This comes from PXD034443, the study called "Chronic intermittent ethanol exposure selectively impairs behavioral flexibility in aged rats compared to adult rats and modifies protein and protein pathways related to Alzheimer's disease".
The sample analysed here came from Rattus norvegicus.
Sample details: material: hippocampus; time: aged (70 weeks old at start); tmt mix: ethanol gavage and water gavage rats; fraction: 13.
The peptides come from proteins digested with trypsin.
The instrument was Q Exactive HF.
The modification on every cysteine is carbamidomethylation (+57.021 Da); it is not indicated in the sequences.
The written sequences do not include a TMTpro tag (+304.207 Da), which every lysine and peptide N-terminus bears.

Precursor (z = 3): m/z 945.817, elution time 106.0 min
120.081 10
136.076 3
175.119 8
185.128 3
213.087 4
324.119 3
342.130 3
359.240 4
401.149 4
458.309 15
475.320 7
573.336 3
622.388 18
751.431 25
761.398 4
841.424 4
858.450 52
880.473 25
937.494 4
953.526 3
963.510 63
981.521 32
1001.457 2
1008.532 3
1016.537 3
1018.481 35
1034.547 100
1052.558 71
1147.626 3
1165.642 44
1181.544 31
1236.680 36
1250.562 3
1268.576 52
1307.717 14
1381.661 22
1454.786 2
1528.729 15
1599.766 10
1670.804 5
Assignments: [(120.081, "immonium F"), (136.076, "immonium Y"), (175.119, "y1"), (185.128, "int AL"), (359.240, "y3"), (401.149, "int PGMD"), (458.309, "y4"), (475.320, "b2"), (573.336, "y5"), (622.388, "b3"), (751.431, "b4"), (761.398, "y7"), (841.424, "y8-NH3"), (858.450, "y8"), (880.473, "b5"), (953.526, "a6"), (963.510, "b6-H2O"), (981.521, "b6"), (1001.457, "y9-NH3"), (1018.481, "y9"), (1034.547, "b7-H2O"), (1052.558, "b7"), (1147.626, "b8-H2O"), (1165.642, "b8"), (1181.544, "y10"), (1236.680, "b9"), (1250.562, "y11-H2O"), (1268.576, "y11"), (1307.717, "b10"), (1381.661, "y12"), (1454.786, "b11"), (1528.729, "y13"), (1599.766, "y14"), (1670.804, "y15")]
Suggested sequence: GLFEETALAAFLSYCPGMDVALR
Confidence: confident
Other contenders: none close
PTMs: only the fixed ones
Chemical formula: C122[13C]7H200N28[15N]2O37S2
Matched intensity: 98%
Bond coverage: 19 of 22
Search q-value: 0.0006
Protein: Sodium/potassium-transporting ATPase subunit alpha-3 (Atp1a3, P06687)
Location: 947-969
Observed mass: 2834.429 Da
Peptide ends: one end was not made by the enzyme
Residues whose order the peaks leave open: G1-L2, G17-M18, A21-L22